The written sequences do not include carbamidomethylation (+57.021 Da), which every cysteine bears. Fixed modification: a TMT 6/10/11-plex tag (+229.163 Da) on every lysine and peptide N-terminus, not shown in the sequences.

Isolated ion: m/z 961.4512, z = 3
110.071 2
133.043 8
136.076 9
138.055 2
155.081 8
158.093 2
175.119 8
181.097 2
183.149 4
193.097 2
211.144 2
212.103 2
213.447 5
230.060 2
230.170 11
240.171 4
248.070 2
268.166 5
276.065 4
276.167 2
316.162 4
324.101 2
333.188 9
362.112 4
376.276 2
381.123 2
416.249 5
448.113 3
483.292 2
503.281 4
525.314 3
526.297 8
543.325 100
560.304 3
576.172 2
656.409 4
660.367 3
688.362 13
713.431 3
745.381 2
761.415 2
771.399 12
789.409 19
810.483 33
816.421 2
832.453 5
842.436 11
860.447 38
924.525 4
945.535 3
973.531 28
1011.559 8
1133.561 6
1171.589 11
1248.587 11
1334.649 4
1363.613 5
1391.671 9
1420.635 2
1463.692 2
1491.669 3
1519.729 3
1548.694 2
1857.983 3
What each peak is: Imm-C(cam) at 133.043; Imm-Y at 136.076; int PG at 155.081; y1-17 at 158.093; y1 at 175.119; int IP-28 at 183.149; int IP at 211.144; int NP at 212.103; int CS-18 at 230.060; tag ion at 230.170; int CS at 248.070; int PGI at 268.166; int CD at 276.065; y2 at 276.167; y3-17 at 316.162; int YC at 324.101; y3 at 333.188; int CSN at 362.112; int GYC at 381.123; b1 at 416.249; int CDN[Deamidated]G at 448.113; b2 at 503.281; y5-18 at 525.314; y5-17 at 526.297; y5 at 543.325; b3 at 560.304; y6 at 656.409; a4 at 660.367; b4 at 688.362; y7 at 713.431; a5 at 761.415; b5-18 at 771.399; b5 at 789.409; y8 at 810.483; a6 at 832.453; b6-18 at 842.436; b6 at 860.447; y9 at 924.525; a7 at 945.535; b7 at 973.531; y10 at 1011.559; b8 at 1133.561; y11 at 1171.589; b9 at 1248.587; y12 at 1334.649; b10 at 1363.613; y13 at 1391.671; b11 at 1420.635; b12 at 1491.669; y15 at 1519.729; b13 at 1548.694
Top hit: WSGQTAICDN[Deamidated]GAGYCSNPGIPIGTR, high, 99%
Modifications: deamidation on N10
Elemental formula: C119[13C]4H189N34[15N]O41S2
Intensity explained: 94%
Bond coverage: 23 of 24
From protein: Complement factor B (CFB, P00751)
Position in protein: 151-175
Species: Homo sapiens
Neutral mass: 2881.332 Da
Order taken from the database: P21-I22

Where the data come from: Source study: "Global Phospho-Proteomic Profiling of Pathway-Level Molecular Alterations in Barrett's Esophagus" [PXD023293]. The sample comes from Homo sapiens. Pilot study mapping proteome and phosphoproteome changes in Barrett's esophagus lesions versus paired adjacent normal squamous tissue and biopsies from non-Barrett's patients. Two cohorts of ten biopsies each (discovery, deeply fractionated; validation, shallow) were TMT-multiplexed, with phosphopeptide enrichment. Sample details: material: esophageal biopsy; multiplexed: Barrett's esophagus, paired adjacent normal and non-Barrett's control biopsies. The protease used was trypsin. These spectra were measured on Q Exactive HF-X. Charge deconvolution was applied to those fragments whose charge was readable.